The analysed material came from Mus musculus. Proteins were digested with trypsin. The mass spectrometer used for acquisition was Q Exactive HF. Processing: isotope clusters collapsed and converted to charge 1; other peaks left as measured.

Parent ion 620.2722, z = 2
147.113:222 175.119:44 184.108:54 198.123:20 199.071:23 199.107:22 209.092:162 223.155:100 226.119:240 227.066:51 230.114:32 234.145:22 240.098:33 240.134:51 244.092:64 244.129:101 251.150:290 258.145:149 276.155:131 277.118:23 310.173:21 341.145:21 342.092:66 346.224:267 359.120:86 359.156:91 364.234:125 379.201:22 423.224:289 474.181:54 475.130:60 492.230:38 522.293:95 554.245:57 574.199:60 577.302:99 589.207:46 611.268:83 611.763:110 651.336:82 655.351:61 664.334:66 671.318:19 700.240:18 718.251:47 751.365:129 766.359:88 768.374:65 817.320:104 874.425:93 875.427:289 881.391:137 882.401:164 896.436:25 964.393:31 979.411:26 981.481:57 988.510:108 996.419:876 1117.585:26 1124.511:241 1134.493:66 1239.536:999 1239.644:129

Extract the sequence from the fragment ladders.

The precursor, m/z 620.2722 with charge state 2+, has neutral mass 1238.530 Da.

y series, read from the C-terminus, beginning at water plus a proton (19.018):
y1 147.113: +128.095 = K
y2 276.155: +129.042 = E
y3 423.224: +147.069 = F
y4 522.293: +99.069 = V
y5 651.336: +129.043 = E
y6 766.359: +115.023 = D
y7 881.391: +115.032 = D
y8 996.419: +115.028 = D
y9 1124.511: +128.092 = K
Gap from the last y ion to MH+: 115.03 = D

b ladder (N-terminus first), start = proton (1.007):
b2 244.129: +243.122 = a gap consistent with D + K, or R + S
b3 359.156: +115.027 = D
b4 474.181: +115.025 = D
b5 589.207: +115.026 = D
b6 718.251: +129.044 = E
b7 817.320: +99.069 = V
b8 964.393: +147.073 = F
MH+ - H2O - last b ion: 257.13 = a gap consistent with A + W, or E + K, or R + T

The peptide in the match is DKDDDEVFEK, at 1238.530 Da by calculation.

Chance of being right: 99%
Peak labels: 147.113 = y1, 226.119 = b2-H2O, 244.129 = b2, 258.145 = y2-H2O, 276.155 = y2, 277.118 = int. FE, 341.145 = b3-H2O, 359.156 = b3, 423.224 = y3, 474.181 = b4, 475.130 = int. DDDE, 522.293 = y4, 554.245 = y9-NH3++, 589.207 = b5, 611.268 = precursor-H2O++, 611.763 = precursor-NH3++, 651.336 = y5, 700.240 = b6-H2O, 718.251 = b6, 766.359 = y6, 817.320 = b7, 881.391 = y7, 964.393 = b8, 996.419 = y8, 1124.511 = y9, 1239.536 = precursor